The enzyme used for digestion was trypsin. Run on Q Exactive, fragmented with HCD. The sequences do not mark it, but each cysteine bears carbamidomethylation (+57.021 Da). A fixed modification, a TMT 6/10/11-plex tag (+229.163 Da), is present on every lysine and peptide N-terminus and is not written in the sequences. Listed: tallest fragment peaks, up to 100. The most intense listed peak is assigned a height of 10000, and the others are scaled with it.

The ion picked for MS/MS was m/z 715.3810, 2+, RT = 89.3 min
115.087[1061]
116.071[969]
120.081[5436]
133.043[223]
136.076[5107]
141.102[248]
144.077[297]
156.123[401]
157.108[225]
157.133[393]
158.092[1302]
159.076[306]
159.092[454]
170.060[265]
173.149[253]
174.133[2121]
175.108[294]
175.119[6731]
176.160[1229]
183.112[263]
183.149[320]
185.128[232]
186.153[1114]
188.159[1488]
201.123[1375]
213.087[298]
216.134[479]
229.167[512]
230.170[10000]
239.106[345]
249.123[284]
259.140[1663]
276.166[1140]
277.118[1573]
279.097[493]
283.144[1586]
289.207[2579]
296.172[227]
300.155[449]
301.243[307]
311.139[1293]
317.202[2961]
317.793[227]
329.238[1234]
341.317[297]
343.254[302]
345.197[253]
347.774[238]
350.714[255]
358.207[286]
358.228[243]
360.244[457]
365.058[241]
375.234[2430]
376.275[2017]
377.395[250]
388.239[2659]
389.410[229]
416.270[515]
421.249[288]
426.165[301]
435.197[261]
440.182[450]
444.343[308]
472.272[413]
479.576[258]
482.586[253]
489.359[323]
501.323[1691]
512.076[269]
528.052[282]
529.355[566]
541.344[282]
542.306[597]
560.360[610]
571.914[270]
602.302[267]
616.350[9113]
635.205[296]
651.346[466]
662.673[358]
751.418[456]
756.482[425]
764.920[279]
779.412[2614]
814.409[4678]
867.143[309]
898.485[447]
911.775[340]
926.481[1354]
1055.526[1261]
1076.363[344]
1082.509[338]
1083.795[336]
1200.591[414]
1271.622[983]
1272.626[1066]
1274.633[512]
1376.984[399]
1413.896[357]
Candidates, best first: {"SAIDYFEVTR": "almost certain, 99%"}
Mods: only the fixed ones
Chemical formula: C62[13C]4H101N14[15N]O20
Calculated monoisotopic mass: 1428.7452 Da
Explained intensity: 70%
Backbone bonds with an ion: 9 of 9
Stretches of unproven order: none
Interpreted peaks:
mz,ion
175.119,y1
276.166,y2
375.234,y3
651.346,y5
814.409,y6
317.202,b1
388.239,b2
501.323,b3
616.350,b4
779.412,b5
926.481,b6
1055.526,b7
157.108,y1-H2O
158.092,y1-NH3
259.140,y2-NH3
358.207,y3-NH3
289.207,a1
360.244,a2
751.418,a5
898.485,a6
157.133,internal-AI-CO
183.112,internal-VT-H2O
185.128,internal-AI
201.123,internal-VT
249.123,internal-FE-CO
277.118,internal-FE
279.097,internal-DY
283.144,internal-YF-CO
300.155,internal-AID
311.139,internal-YF
426.165,internal-DYF
440.182,internal-YFE
120.081,Imm-F
136.076,Imm-Y
230.170,tag ion